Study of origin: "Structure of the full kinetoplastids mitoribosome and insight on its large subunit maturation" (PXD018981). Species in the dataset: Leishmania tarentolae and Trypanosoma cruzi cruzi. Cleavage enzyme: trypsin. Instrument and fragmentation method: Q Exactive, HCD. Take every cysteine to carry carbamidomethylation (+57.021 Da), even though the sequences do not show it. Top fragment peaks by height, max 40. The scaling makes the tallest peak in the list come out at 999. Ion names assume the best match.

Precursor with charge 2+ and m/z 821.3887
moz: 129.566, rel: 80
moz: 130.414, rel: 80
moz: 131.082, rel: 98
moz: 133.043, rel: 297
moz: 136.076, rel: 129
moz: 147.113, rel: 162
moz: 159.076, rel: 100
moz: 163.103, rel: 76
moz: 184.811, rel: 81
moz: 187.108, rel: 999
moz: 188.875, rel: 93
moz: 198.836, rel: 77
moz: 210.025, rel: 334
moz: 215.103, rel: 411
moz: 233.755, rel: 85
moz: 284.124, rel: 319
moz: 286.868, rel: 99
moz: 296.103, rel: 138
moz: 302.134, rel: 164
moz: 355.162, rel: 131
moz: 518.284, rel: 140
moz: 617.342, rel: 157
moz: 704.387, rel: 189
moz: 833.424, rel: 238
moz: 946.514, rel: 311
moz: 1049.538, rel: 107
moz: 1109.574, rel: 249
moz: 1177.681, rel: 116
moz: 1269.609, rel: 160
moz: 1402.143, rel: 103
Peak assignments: 147.113 (y1), 518.284 (y4), 617.342 (y5), 704.387 (y6), 833.424 (y7), 946.514 (y8), 1109.574 (y9), 1269.609 (y10), 215.103 (b2), 302.134 (b3), 284.124 (b3-H2O), 355.162 (b4-H2O), 187.108 (a2), 131.082 (internal SA-CO), 159.076 (internal SA), 133.043 (C(cam) immonium), 136.076 (Y immonium)
ID: DVSACYLESVEEIK [almost certain, 99%]
Matched intensity: 74%
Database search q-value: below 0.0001
Protein: G domain-containing protein (LtaPh_3232400, A0A640KQH9)
Neutral mass: 1640.763 Da
Order taken from the database: D1-V2, E11-I13